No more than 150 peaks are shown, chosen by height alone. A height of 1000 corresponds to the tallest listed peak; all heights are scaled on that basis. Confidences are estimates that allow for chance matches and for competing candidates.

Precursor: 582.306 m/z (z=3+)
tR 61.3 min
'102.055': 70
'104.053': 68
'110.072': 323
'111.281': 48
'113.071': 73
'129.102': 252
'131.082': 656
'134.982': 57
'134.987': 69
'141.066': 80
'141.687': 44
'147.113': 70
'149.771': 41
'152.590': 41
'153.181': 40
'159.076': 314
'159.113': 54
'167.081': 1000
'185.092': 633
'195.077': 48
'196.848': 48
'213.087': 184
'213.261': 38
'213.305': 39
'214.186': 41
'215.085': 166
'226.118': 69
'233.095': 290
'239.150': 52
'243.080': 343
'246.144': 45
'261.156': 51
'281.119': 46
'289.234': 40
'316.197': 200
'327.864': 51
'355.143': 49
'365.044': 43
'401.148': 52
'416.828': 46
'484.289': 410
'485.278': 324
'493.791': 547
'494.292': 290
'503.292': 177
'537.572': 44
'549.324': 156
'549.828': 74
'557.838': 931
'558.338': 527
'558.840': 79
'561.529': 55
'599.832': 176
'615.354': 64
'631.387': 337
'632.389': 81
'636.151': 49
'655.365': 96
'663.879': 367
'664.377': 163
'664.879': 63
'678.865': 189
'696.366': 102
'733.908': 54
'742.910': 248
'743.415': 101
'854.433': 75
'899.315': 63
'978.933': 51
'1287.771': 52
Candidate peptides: {"EMGTPDVRIDTRLNK": 0.99}
Molecular formula: C72H125N23O25S
Calculated monoisotopic mass: 1743.8938 Da
Bonds covered: 7 of 14
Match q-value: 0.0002
Protein match: Large ribosomal subunit protein eL31 (Rpl31, P62900)
Protein positions: 56-70
Peak assignments: 102.06 = a1, 104.05 = imm. M, 129.10 = y1-H2O, 131.08 = y2²⁺, 147.11 = y1, 233.10 = a2, 243.08 = b2-H2O, 261.16 = y2, 316.20 = y5²⁺, 401.15 = b4-H2O, 484.29 = int(DVRI), 549.32 = y9-NH3²⁺, 549.83 = y9-NH3²⁺ M+1, 557.84 = y9²⁺, 558.34 = y9²⁺ M+1, 558.84 = y9²⁺ M+2, 615.35 = y10²⁺, 631.39 = y5, 632.39 = y5 M+1, 655.37 = y11-NH3²⁺, 663.88 = y11²⁺, 664.38 = y11²⁺ M+1, 664.88 = y11²⁺ M+2, 696.37 = int(PDVRID), 733.91 = y13-H2O²⁺, 742.91 = y13²⁺, 743.42 = y13²⁺ M+1

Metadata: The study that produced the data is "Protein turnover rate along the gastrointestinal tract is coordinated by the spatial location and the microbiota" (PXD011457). Sample origin: Mus musculus. The enzyme used for digestion was trypsin. Peptide fragmentation: HCD.